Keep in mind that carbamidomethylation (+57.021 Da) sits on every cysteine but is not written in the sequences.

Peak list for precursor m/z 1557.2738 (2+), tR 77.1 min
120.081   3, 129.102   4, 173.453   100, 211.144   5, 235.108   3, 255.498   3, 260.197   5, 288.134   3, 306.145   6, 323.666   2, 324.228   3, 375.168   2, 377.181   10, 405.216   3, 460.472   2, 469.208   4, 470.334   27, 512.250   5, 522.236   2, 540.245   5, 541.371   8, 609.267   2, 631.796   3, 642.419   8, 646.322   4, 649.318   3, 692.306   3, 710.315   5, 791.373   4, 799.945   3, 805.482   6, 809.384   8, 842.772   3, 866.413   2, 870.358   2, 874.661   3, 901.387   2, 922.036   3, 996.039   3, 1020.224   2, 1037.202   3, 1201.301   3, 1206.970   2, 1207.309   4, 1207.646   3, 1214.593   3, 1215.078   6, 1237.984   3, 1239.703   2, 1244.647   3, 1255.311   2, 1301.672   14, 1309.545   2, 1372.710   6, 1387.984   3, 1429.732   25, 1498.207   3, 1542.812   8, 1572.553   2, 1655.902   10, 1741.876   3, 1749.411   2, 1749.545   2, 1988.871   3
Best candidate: ASFAYSTVSDDQSVLLGAGN[Ammonia-loss]GPSTYTAPLIK (35%)
Observed mass: 3112.533 Da
Identified fragments:
120.081   3 <Imm-F>, 129.102   4 <y(1)-H2O+>, 173.453   100 <none>, 211.144   5 <int. PL>, 235.108   3 <int. SF>, 255.498   3 <none>, 260.197   5 <y(2)+>, 288.134   3 <b(3)-H2O+>, 306.145   6 <b(3)+>, 323.666   2 <none>, 324.228   3 <int. PLI>, 375.168   2 <none>, 377.181   10 <b(4)+>, 405.216   3 <none>, 460.472   2 <none>, 469.208   4 <int. SFAY>, 470.334   27 <y(4)+>, 512.250   5 <a(5)+>, 522.236   2 <b(5)-H2O+>, 540.245   5 <b(5)+>, 541.371   8 <y(5)+>, 609.267   2 <b(6)-H2O+>, 631.796   3 <none>, 642.419   8 <y(6)+>, 646.322   4 <none>, 649.318   3 <none>, 692.306   3 <none>, 710.315   5 <b(7)-H2O+>, 791.373   4 <none>, 799.945   3 <none>, 805.482   6 <y(7)+>, 809.384   8 <b(8)-H2O+>, 842.772   3 <none>, 866.413   2 <none>, 870.358   2 <none>, 874.661   3 <none>, 901.387   2 <none>, 922.036   3 <none>, 996.039   3 <none>, 1020.224   2 <none>, 1037.202   3 <none>, 1201.301   3 <none>, 1206.970   2 <none>, 1207.309   4 <none>, 1207.646   3 <none>, 1214.593   3 <none>, 1215.078   6 <none>, 1237.984   3 <none>, 1239.703   2 <none>, 1244.647   3 <y(12)+>, 1255.311   2 <none>, 1301.672   14 <y(13)+>, 1309.545   2 <none>, 1372.710   6 <y(14)+>, 1387.984   3 <none>, 1429.732   25 <y(15)+>, 1498.207   3 <none>, 1542.812   8 <y(16)+>, 1572.553   2 <none>, 1655.902   10 <y(17)+>, 1741.876   3 <none>, 1749.411   2 <none>, 1749.545   2 <none>, 1988.871   3 <none>

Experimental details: The study's record names Sulfurospirillum multivorans and Sulfurospirillum cavolei NBRC 109482. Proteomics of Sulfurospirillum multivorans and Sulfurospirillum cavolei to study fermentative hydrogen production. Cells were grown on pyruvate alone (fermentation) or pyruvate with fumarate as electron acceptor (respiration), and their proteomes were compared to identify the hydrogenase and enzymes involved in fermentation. The protein sample was treated with trypsin for digestion. The mass spectrometer used was Orbitrap Fusion, with HCD as the fragmentation method.